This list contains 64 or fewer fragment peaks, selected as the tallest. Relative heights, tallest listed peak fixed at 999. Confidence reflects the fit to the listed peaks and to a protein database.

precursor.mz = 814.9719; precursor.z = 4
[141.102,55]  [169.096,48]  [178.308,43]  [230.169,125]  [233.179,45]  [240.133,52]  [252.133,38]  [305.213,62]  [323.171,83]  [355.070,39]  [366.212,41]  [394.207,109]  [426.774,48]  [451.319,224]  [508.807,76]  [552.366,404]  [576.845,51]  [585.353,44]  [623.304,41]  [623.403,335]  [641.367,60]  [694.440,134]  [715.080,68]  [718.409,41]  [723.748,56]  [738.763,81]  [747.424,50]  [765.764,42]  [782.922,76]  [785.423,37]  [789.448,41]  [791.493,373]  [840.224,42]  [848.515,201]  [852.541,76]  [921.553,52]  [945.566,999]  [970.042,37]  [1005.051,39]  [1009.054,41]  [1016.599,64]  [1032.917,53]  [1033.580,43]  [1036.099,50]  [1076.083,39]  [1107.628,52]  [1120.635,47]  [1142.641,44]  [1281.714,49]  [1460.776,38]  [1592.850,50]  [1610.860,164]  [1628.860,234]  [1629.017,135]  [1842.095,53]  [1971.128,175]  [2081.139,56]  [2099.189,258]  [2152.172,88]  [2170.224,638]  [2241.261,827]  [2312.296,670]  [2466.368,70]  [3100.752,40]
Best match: [TMTpro]-K[TMTpro]DTQAEK[TMTpro]QEQAAAPGPAATK[TMTpro]
Certainty: 99%
Modified residues: a TMTpro tag on the N-terminus, a TMTpro tag on K1, a TMTpro tag on K7 and a TMTpro tag on K20; Calculated mass: 3255.8569 Da; Precursor error: +0.5 ppm; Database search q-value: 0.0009; Observed mass: 3255.858 Da; Order not shown by the fragments: K1-D2, T3-A5, K7-Q8
Annotated peaks: int(AP-CO) at 141.102, int(AP) at 169.096, int(AAP) at 240.133, int(PGP) at 252.133, whole tag at 305.213, int(APGP) at 323.171, int(PGPAA) at 394.207, b2^2 at 426.774, y1 at 451.319, y8^2 at 508.807, y2 at 552.366, b5^2 at 576.845, y3 at 623.403, b6^2 at 641.367, y4 at 694.440, y5 at 791.493, y6 at 848.515, b2 at 852.541, b8^2 at 921.553, y7 at 945.566, y8 at 1016.599, b8 at 1842.095, b9 at 1971.128, b10 at 2099.189, b11 at 2170.224, b12 at 2241.261, b13 at 2312.296, b15 at 2466.368

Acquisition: The sample comes from Mus musculus. Recorded for this sample: strain: C57BL/6J; genotype: wild type; mixed in run: ages 6, 15, 24 and 30 months. Proteins were subjected to digestion with trypsin. MS used: Orbitrap Fusion Lumos.